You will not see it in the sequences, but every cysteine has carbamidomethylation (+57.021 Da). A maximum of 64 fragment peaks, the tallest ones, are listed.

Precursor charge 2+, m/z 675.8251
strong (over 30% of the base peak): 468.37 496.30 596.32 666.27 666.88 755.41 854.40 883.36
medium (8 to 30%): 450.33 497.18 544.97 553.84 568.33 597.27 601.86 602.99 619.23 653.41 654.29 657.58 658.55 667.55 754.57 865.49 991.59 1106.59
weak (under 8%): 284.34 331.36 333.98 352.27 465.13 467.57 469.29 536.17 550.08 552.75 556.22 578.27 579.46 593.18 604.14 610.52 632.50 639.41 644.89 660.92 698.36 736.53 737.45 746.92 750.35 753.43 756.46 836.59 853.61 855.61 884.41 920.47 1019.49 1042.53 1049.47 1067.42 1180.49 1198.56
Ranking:
- LMDHVGTEPSMK[+6.0201]: near certain
Precursor mass error: -4.3 ppm
Bonds covered: 10 of 11
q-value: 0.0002
Protein match: Dolichyl-diphosphooligosaccharide--protein glycosyltransferase subunit 2 (Rpn2, Q9DBG6)
Protein positions: 218-229
Taxon: Mus musculus
Residues the ladder does not order: P9-S10
Ions assigned:
284.34: y2
468.37: y4
698.36: y6
755.41: y7
854.40: y8
991.59: y9
496.30: y9^2
1106.59: y10
553.84: y10^2
619.23: y11^2
596.32: b5
653.41: b6
754.57: b7
883.36: b8
1067.42: b10
1198.56: b11
450.33: y4-18
836.59: y8-18
544.97: y10-18^2
578.27: b5-18
736.53: b7-18
865.49: b8-18
1049.47: b10-18
1180.49: b11-18
568.33: a5
666.88: precursor-18^2
654.29: b6 13C
756.46: y7 13C
884.41: b8 13C

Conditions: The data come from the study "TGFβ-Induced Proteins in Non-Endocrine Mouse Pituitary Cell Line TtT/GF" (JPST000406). The origin of the sample is Mus musculus. Recorded for this sample: strain: TtT/GF; material: cultured cells; silac mix: vehicle (light) and TGFβ (heavy); fraction: fraction 8. The protein sample was treated with trypsin for digestion. The instrument used was LTQ Orbitrap. Fragment masses are of low resolution, good to about 0.5 m/z.